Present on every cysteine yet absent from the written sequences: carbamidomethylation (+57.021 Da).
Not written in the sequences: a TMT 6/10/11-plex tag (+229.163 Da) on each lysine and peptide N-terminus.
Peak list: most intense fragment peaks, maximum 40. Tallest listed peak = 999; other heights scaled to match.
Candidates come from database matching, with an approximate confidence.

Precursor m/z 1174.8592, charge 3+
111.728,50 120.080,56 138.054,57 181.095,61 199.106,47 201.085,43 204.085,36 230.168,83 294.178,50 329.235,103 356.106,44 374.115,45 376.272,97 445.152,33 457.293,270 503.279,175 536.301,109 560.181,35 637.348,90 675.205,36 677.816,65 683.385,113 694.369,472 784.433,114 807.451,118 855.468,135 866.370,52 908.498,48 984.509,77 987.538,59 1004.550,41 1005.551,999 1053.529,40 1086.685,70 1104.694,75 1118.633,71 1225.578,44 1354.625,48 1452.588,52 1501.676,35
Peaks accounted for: 120.08 immonium F, 181.10 PT-H2O internal, 199.11 PT internal, 201.09 AE internal, 230.17 cleaved tag, 329.24 b1, 356.11 EED-H2O internal, 374.12 EED internal, 376.27 y1, 445.15 DAEE internal, 457.29 b2, 503.28 y7^2, 536.30 y2, 637.35 y3, 683.39 b4, 694.37 y4, 784.43 b5, 807.45 y5, 855.47 b6, 908.50 y6, 984.51 b7, 987.54 y7-H2O, 1005.55 y7, 1053.53 b8-H3PO4, 1118.63 y8, 1225.58 b10-H3PO4, 1354.63 b11-H3PO4, 1452.59 b11, 1501.68 b12-H3PO4
Rank 1: VQPETAES[Phospho]GDEFDDAEEDMLPTIGTCK, very strong
Elemental formula: C139[13C]8H231N32[15N]2O59PS2 | Calculated monoisotopic mass: 3521.5509 Da | Bonds covered: 15 of 26 | Taxon: Danio rerio | Neutral mass: 3521.556 Da | Order not shown by the fragments: P3-E4, S8-E11, F12-M19

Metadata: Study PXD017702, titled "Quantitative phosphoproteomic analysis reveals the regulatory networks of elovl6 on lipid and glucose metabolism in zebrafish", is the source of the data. The material is from Danio rerio. Conditions of this sample: material: liver; extract: IMAC phosphopeptide enrichment; tmt mix: wild type and elovl6 knockout livers. The enzyme used for digestion was trypsin. Mass spectrometer Q Exactive Plus, fragmentation HCD.